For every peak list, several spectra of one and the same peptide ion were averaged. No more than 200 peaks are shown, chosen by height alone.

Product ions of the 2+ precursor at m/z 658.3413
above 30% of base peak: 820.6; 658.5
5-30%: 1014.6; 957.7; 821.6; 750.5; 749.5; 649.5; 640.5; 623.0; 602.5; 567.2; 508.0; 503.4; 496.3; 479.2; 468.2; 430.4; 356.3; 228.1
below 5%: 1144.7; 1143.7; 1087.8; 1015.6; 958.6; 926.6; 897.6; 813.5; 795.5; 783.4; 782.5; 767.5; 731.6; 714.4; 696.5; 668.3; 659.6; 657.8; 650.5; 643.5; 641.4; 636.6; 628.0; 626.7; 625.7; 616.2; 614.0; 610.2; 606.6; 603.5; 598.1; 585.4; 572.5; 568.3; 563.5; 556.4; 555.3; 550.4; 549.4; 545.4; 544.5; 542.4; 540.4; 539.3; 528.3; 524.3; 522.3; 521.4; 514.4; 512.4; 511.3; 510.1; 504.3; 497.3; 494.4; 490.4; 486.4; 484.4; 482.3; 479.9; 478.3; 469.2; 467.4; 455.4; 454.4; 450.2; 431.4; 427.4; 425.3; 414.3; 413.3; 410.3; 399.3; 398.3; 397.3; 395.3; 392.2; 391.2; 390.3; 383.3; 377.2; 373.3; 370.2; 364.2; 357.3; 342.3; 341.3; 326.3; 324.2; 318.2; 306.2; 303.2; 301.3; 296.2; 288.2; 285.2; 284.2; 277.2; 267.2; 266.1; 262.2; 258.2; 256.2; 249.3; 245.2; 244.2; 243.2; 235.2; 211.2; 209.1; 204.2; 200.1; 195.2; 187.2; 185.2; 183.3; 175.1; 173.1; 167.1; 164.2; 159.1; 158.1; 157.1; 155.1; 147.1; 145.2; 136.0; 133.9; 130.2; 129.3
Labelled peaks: y1+ (175.1) | y2+ (262.2) | y3+ (390.3) | y4+ (503.4) | y5+ (602.5) | y6+ (749.5) | y7+ (820.6) | y8+ (957.7) | y9+ (1014.6) | y9++ (508.0) | y10+ (1143.7) | y10++ (572.5) | y11++ (623.0) | b2+ (173.1) | b5+ (496.3) | b6+ (567.2) | b7+ (714.4) | b8+ (813.5) | b9+ (926.6) | y2-H2O+ (244.2) | y3-NH3+ (373.3) | y5-NH3+ (585.4) | b2-H2O+ (155.1) | b3-H2O+ (284.2) | b4-H2O+ (341.3) | b5-H2O+ (478.3) | b6-H2O+ (549.4) | b8-H2O+ (795.5) | a2+ (145.2) | a5+ (468.2) | a6+ (539.3) | p-H2O++ (649.5) | y3+ isotope (391.2) | b5+ isotope (497.3) | y4+ isotope (504.3) | b6+ isotope (568.3) | y5+ isotope (603.5) | y6+ isotope (750.5) | y7+ isotope (821.6) | y8+ isotope (958.6) | y9+ isotope (1015.6) | y10+ isotope (1144.7)
Candidate: ATEGHAFVLQSR (high)
PTMs: none | Molecular formula: C57H90N18O18 | Calculated monoisotopic mass: 1314.6680 Da | Intensity explained: 40% | Cleavages seen: 11 of 11

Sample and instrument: The sample is from Zea mays. Ions fragmented via HCD. MS2 resolution: low (0.5 m/z tolerance).